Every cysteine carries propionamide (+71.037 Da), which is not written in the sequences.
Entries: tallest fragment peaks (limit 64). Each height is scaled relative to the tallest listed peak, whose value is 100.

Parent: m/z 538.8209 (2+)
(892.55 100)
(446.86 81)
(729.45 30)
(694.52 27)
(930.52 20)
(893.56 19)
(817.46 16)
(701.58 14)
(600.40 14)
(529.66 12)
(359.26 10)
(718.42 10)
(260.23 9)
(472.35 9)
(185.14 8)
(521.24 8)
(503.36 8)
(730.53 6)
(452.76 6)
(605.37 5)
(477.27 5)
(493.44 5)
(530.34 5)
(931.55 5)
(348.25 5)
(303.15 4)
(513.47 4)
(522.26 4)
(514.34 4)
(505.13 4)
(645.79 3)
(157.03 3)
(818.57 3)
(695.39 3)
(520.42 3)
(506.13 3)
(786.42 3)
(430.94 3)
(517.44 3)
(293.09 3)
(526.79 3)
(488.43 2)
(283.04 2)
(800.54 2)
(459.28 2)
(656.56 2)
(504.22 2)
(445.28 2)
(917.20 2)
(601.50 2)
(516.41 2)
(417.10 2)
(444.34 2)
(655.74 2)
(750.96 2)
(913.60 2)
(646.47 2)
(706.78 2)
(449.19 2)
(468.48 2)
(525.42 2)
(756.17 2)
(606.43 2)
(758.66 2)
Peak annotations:
* 260.23 = y2
* 359.26 = y3
* 472.35 = y4
* 600.40 = y5
* 729.45 = y6
* 892.55 = y7
* 446.86 = y7^2
* 503.36 = y8^2
* 185.14 = b2
* 348.25 = b3
* 477.27 = b4
* 605.37 = b5
* 718.42 = b6
* 817.46 = b7
* 930.52 = b8
* 459.28 = b4-H2O
* 529.66 = parent-H2O^2
* 601.50 = y5 iso1
* 606.43 = b5 iso1
* 730.53 = y6 iso1
* 818.57 = b7 iso1
* 893.56 = y7 iso1
* 931.55 = b8 iso1
Peptide: ALYEQIVLK (99%)
Mass error: -0.5 ppm
Backbone bonds with an ion: 8 of 8
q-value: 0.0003
Neutral mass: 1075.627 Da

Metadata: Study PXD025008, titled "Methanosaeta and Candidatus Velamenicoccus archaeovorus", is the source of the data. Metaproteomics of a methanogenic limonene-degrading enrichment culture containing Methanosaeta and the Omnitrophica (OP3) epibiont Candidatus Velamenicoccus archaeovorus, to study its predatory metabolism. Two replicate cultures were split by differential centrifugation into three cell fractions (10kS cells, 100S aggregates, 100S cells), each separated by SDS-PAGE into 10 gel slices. Recorded for this sample: run type: fraction series; organism: Methanosaeta and Candidatus Velamenicoccus archaeovorus (enrichment culture); material: cells; medium: methanogenic medium with limonene as carbon source; extract: 10 000 S pellet (10kS cells); fraction: gel slice 10. The peptides result from digestion with trypsin. Acquisition details: instrument LTQ Orbitrap Velos, fragmentation CID. Fragment masses are of low resolution, good to about 0.5 m/z.